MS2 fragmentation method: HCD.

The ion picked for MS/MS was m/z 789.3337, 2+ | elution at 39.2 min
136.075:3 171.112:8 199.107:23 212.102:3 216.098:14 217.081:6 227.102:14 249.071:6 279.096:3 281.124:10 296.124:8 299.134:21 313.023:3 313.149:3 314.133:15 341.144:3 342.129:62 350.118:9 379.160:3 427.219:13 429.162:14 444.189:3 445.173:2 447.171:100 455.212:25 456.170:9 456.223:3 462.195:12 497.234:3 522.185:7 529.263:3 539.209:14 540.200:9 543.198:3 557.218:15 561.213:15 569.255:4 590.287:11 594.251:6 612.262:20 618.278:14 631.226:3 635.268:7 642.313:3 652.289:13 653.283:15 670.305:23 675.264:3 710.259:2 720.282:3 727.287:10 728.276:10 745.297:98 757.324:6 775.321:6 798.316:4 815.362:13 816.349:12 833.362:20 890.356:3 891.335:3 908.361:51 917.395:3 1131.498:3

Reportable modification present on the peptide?
No reportable modification.

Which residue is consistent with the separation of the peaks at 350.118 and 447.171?
The residue matching the gap of 97.053 is proline (P), residue mass 97.053.

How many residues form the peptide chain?
The peptide is 14 residues long.

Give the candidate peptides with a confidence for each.
TNPEDIYPSNPTDD
ID confidence: very high, 99%

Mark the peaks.
- y4, 447.17
- y7, 745.30
- internal PED, 342.13
- y8, 908.36
- internal PEDI, 455.21
- b6, 670.31
- internal PT, 199.11
- internal PSN, 299.13
- b7, 833.36
- internal PSNPTD, 612.26
- b5, 557.22
- y5, 561.21
- internal PTD, 314.13
- y4-H2O, 429.16
- internal PEDIY, 618.28
- internal PE, 227.10
- b2, 216.10
- b5-H2O, 539.21
- b7-H2O, 815.36
- b6-H2O, 652.29
- internal YPSN, 462.20
- internal PSN-H2O, 281.12
- y7-NH3, 728.28
- y7-H2O, 727.29
- y3, 350.12
- internal NPED, 456.17
- b3-NH3, 296.12
- internal PT-CO, 171.11
- y2, 249.07
- internal TD, 217.08
- internal PSNPT, 497.23
- internal NP, 212.10
- y8-H2O, 890.36
- y8-NH3, 891.34
- internal NPE, 341.14
- b10, 1131.50
- Imm-Y, 136.08
- b3, 313.15
- y5-H2O, 543.20